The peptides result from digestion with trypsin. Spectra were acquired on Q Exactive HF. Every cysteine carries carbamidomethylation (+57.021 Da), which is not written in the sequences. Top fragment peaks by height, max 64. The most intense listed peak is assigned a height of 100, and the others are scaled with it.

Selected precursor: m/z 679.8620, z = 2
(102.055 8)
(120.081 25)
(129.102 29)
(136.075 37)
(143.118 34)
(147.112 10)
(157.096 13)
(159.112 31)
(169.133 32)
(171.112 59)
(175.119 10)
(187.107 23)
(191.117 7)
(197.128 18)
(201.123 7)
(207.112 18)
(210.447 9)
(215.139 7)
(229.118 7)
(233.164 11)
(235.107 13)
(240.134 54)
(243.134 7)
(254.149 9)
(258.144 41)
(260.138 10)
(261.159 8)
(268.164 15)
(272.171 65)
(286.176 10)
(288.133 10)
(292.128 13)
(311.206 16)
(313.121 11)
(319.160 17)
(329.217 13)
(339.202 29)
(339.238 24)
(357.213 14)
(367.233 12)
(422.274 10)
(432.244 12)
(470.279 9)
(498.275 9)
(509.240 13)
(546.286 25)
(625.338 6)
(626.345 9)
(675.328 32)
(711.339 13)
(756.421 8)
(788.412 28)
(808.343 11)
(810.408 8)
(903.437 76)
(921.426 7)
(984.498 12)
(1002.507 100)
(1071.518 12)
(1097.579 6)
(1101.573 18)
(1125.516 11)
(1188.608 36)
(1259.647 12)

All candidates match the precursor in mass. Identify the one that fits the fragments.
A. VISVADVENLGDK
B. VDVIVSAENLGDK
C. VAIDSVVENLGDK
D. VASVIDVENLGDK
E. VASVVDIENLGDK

Option E, VASVVDIENLGDK.

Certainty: 0.99
Interpreted peaks: 102.055: immonium E, 129.102: y1-H2O, 143.118: a2, 147.112: y1, 159.112: internal-SV-CO, 171.112: b2, 187.107: internal-SV, 201.123: internal-DI-CO, 215.139: internal-IE-CO, 229.118: internal-DI, 240.134: b3-H2O, 243.134: internal-IE, 258.144: b3, 268.164: internal-SVV-H2O, 286.176: internal-SVV, 319.160: y3, 329.217: a4, 339.202: b4-H2O, 357.213: b4, 432.244: y4, 546.286: y5, 675.328: y6, 788.412: y7, 903.437: y8, 984.498: y9-H2O, 1002.507: y9, 1097.579: b11, 1101.573: y10, 1188.608: y11, 1259.647: y12